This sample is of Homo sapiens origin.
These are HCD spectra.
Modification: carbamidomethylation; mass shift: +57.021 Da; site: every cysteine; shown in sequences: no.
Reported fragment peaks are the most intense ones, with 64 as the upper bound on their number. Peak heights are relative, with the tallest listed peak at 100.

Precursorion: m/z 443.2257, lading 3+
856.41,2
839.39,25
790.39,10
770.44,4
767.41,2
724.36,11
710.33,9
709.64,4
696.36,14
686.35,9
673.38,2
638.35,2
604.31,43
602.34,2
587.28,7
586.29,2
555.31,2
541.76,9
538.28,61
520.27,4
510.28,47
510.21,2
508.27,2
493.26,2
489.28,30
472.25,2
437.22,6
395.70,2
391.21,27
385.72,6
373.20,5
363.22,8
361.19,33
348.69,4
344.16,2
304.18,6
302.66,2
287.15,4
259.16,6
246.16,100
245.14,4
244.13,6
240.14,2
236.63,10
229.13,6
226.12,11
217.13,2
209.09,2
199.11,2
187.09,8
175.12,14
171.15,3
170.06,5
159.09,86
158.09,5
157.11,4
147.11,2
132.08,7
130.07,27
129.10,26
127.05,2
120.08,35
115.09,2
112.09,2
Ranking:
1. RFSFWDKDAR - confident
Mods: none | Formula: C61H86N18O16 | Calculated monoisotopic mass: 1326.6469 Da | Error: +6.3 ppm | Cleavages seen: 8 of 9 | Protein match: mRNA export factor RAE1 (RAE1, P78406) | Residues: 296-305 | Precursor neutral mass: 1326.655 Da | Order taken from the database: R1-F2
Fragment ions:
immonium R-NH3 112.09
immonium F 120.08
y1-H2O 157.11
y1-NH3 158.09
immonium W 159.09
y1 175.12
y2-NH3 229.13
y4-NH3^2+ 236.63
DK internal 244.13
y4^2+ 245.14
y2 246.16
b2-NH3 287.15
y5^2+ 302.66
b2 304.18
y3-NH3 344.16
y3 361.19
a3 363.22
b3-H2O 373.20
b3 391.21
y6^2+ 395.70
parent-H2O^3+ 437.22
y4-NH3 472.25
y4 489.28
a4 510.28
b4-H2O 520.27
b4 538.28
b8^2+ 541.76
y5-H2O 586.29
y5-NH3 587.28
y5 604.31
a5 696.36
b5 724.36
y6 790.39
b6 839.39